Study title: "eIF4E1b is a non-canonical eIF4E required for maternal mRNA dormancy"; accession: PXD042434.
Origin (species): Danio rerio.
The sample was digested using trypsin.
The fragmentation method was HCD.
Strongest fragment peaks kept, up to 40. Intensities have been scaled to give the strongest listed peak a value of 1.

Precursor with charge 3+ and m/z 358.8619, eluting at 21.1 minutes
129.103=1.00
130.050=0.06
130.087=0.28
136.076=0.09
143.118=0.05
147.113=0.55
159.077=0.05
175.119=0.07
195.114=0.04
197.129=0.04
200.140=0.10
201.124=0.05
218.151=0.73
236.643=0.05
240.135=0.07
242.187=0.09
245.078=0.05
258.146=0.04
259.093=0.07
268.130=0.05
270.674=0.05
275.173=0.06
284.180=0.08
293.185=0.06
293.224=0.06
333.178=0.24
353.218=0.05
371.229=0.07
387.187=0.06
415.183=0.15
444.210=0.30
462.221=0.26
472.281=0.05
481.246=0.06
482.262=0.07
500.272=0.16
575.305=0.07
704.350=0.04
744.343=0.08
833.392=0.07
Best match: LKEELEDAK - near certain, 99%
Elemental formula: C46H79N11O18 | Calculated mass: 1073.5605 Da | Error: +3.2 ppm | Share of listed intensity explained: 81% | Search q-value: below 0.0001 | Protein match: Eukaryotic translation initiation factor 4 gamma 1-like isoform X1 (eif4g1b, A0AC58HE06) | Observed mass: 1073.564 Da | Stretches of unproven order: none
Explained peaks: 129.103 is y1-H2O | 130.087 is y1-NH3 | 147.113 is y1 | 200.140 is y2-H2O | 201.124 is y2-NH3 | 218.151 is y2 | 240.135 is KE-H2O internal | 242.187 is b2 | 245.078 is ED internal | 258.146 is KE internal | 259.093 is EE internal | 333.178 is y3 | 353.218 is b3-H2O | 371.229 is b3 | 387.187 is KEE internal | 444.210 is y4-H2O | 462.221 is y4 | 472.281 is a4 | 481.246 is y8^2+ | 482.262 is b4-H2O | 500.272 is b4 | 575.305 is y5 | 704.350 is y6 | 833.392 is y7